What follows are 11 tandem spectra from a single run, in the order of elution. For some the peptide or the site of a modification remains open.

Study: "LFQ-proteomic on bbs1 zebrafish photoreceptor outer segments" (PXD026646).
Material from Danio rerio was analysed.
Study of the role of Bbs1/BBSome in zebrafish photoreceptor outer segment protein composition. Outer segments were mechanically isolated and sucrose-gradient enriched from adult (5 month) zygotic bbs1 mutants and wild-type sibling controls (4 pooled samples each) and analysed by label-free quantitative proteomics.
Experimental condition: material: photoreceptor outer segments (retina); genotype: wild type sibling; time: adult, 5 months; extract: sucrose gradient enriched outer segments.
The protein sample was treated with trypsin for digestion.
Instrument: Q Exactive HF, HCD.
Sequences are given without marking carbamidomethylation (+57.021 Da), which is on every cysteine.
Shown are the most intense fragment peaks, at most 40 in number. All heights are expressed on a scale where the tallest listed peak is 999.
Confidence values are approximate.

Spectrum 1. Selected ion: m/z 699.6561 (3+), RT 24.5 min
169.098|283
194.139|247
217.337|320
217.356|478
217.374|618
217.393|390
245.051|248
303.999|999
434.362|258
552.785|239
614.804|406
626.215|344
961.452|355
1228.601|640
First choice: HGDSNDNKPAVGAEEEEVAK isolated at M+1 (confidence 60%) / other (confidence 40%)
Explained peaks: 961.452 is y9; 1228.601 is y12; 614.804 is y12++; 626.215 is b6

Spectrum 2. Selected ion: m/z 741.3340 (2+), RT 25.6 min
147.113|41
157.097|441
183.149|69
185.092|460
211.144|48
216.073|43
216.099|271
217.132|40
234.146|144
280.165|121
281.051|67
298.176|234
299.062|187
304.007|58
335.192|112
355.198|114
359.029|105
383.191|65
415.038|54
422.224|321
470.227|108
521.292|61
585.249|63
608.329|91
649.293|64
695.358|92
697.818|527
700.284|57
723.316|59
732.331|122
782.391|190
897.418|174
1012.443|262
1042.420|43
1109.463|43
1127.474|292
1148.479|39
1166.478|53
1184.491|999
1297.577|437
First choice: SPLGDDDSSSVSTSK (confidence 75%) / other (confidence 25%)
Explained peaks: 147.113 is y1; 234.146 is y2; 335.192 is y3; 422.224 is y4; 521.292 is y5; 608.329 is y6; 695.358 is y7; 782.391 is y8; 897.418 is y9; 1012.443 is y10; 1127.474 is y11; 1184.491 is y12; 1297.577 is y13; 649.293 is y13++; 697.818 is y14++; 185.092 is b2; 298.176 is b3; 355.198 is b4; 470.227 is b5; 585.249 is b6; 700.284 is b7; 383.191 is y8-NH3++; 1109.463 is y11-H2O; 1166.478 is y12-H2O; 280.165 is b3-H2O; 157.097 is a2; 732.331 is p-H2O++; 183.149 is PL-CO internal; 211.144 is PL internal

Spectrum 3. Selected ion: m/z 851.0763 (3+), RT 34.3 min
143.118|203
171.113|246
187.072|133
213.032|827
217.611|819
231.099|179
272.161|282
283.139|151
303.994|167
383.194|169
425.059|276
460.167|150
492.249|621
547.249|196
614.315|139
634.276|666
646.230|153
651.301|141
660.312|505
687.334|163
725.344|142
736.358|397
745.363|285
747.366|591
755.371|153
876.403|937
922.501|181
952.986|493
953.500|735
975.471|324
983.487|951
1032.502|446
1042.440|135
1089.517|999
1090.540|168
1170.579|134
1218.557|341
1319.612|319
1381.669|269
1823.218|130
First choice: ADTDQDPGQIKPDSVPAQEQSPAR isolated at M+1 (confidence 90%)
Formula: C105H168N32O42 | Calculated monoisotopic mass: 2549.1994 Da | Bond coverage: 6 of 23
Explained peaks: 687.334 is y6; 983.487 is y9; 492.249 is y9++; 1381.669 is y13; 755.371 is y14++; 952.986 is y18++; 187.072 is b2; 646.230 is b6; 283.139 is PGQ internal; 460.167 is DTDQ internal

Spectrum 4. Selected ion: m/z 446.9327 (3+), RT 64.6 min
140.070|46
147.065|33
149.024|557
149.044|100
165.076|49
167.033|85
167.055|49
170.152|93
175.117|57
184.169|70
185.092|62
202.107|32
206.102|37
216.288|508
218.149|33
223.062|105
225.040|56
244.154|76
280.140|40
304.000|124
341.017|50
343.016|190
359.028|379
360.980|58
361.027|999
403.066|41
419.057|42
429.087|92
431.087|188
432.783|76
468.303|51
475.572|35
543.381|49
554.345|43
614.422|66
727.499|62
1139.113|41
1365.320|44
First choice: ETTAAHLALLVAK isolated at M+1 (confidence 90%)
Formula: C60H104N16O18 | Calculated monoisotopic mass: 1336.7715 Da | Bond coverage: 7 of 12
Explained peaks: 218.149 is y2; 543.381 is y5; 614.422 is y6; 727.499 is y7; 432.783 is y8++; 468.303 is y9++; 554.345 is y11++

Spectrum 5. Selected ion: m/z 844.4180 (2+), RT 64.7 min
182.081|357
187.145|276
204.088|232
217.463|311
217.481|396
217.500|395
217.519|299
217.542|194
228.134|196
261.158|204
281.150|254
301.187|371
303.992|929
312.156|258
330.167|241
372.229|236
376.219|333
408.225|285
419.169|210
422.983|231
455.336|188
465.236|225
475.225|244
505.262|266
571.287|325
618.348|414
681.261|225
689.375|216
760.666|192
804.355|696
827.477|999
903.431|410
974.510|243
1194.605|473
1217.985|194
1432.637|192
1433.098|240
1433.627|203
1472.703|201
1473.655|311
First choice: ITDYGYNEILETQK isolated at M+1 (confidence 99%)
Formula: C75H115N17O27 | Calculated monoisotopic mass: 1685.8148 Da | Bond coverage: 7 of 13
Explained peaks: 376.219 is y3; 505.262 is y4; 618.348 is y5; 974.510 is y8; 1194.605 is y10; 1472.703 is y12; 330.167 is b3; 312.156 is b3-H2O; 475.225 is b4-H2O; 187.145 is a2

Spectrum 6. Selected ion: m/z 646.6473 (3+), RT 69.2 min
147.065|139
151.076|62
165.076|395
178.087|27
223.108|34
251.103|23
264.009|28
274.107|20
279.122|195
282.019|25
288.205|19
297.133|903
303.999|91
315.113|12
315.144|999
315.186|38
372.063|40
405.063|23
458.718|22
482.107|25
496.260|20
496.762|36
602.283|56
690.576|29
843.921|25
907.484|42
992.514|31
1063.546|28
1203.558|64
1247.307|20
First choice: YSGEALLPCHFTGSEIR isolated at M+1 (confidence 60%) / other (confidence 40%)
Explained peaks: 288.205 is y2; 1203.558 is y10; 602.283 is y10++; 843.921 is y15++; 251.103 is b2; 223.108 is a2

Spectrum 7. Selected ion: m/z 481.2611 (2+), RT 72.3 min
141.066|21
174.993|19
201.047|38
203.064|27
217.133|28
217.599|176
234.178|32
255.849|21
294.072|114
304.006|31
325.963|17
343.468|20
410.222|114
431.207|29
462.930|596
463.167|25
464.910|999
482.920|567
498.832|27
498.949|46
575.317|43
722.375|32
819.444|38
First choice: AAPFWLEK (confidence 75%) / other (confidence 25%)
Explained peaks: 575.317 is y4; 722.375 is y5; 819.444 is y6; 410.222 is y6++

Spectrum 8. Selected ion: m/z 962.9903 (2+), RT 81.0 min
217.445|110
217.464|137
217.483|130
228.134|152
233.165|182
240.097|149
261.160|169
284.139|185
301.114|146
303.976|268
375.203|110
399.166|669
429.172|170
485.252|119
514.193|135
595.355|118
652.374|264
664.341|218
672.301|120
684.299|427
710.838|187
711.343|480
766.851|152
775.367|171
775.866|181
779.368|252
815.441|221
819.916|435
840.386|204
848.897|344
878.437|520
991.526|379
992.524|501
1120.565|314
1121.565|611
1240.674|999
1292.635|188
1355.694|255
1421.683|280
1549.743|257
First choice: IGDPWDPNTLYGPLHTK isolated at M+1 (confidence 90%)
Formula: C89H130N22O26 | Calculated monoisotopic mass: 1922.9527 Da | Bond coverage: 6 of 16
Explained peaks: 595.355 is y5; 652.374 is y6; 815.441 is y7; 1240.674 is y11; 1355.694 is y12; 819.916 is y14++; 684.299 is b6; 399.166 is DPW internal; 514.193 is DPWD internal

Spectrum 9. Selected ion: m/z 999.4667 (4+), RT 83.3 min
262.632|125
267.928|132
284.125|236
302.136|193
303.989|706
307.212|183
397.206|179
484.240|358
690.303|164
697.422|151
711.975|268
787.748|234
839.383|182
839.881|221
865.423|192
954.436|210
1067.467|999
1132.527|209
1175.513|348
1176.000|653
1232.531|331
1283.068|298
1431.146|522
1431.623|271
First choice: DSVLSFGQQGLPTVTLSEPEDDSAASSANHSPNHSPTGR isolated at M+2 (confidence 35%) / DSVLSFGQQ[Deamidated]GLPTVTLSEPEDDSAASSANHSPNHSPTGR isolated at M+1 (confidence 10%) / DSVLSFGQ[Deamidated]QGLPTVTLSEPEDDSAASSANHSPNHSPTGR isolated at M+1 (confidence 10%) / other (confidence 45%)
A deamidated peptide is hard to tell from a heavier isotope of the unmodified one.
Explained peaks for the leading candidate: 865.423 is y8; 839.383 is y17++; 1067.467 is y21++; 711.975 is y21+++; 1175.513 is y23++; 1431.146 is y28++; 954.436 is y28+++; 302.136 is b3; 1431.623 is y14-NH3; 284.125 is b3-H2O; 397.206 is b4-H2O; 484.240 is b5-H2O; 839.881 is y17++ 13C

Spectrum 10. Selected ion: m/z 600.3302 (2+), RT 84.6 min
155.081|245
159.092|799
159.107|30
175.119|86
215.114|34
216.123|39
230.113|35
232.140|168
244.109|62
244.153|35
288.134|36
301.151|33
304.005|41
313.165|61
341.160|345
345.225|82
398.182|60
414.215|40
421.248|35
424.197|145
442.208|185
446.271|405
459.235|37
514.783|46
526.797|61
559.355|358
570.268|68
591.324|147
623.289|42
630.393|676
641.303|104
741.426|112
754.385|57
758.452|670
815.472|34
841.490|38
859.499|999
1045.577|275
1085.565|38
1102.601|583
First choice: PGWTQAITIGR (confidence 99%)
Formula: C54H86N16O15 | Calculated monoisotopic mass: 1198.6459 Da | Bond coverage: 10 of 10
Explained peaks: 175.119 is y1; 232.140 is y2; 345.225 is y3; 446.271 is y4; 559.355 is y5; 630.393 is y6; 758.452 is y7; 859.499 is y8; 1045.577 is y9; 1102.601 is y10; 155.081 is b2; 341.160 is b3; 442.208 is b4; 570.268 is b5; 641.303 is b6; 754.385 is b7; 215.114 is y2-NH3; 741.426 is y7-NH3; 841.490 is y8-H2O; 421.248 is y8-H2O++; 514.783 is y9-NH3++; 1085.565 is y10-NH3; 424.197 is b4-H2O; 623.289 is b6-H2O; 313.165 is a3; 414.215 is a4; 591.324 is p-H2O++; 230.113 is TQ internal; 244.109 is GW internal; 288.134 is WT internal; 301.151 is TQA internal; 159.092 is imm(W)

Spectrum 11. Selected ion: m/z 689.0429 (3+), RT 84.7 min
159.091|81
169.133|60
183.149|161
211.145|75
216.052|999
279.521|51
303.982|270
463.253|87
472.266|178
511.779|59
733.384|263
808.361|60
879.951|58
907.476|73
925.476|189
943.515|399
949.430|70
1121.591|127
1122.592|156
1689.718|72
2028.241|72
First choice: FTVHPETLPVPITDASLAR isolated at M+1 (confidence 60%) / other (confidence 40%)
Explained peaks: 733.384 is y7; 943.515 is y9; 472.266 is y9++; 925.476 is b8; 1121.591 is b10; 463.253 is y9-H2O++; 907.476 is b8-H2O; 1122.592 is b10 13C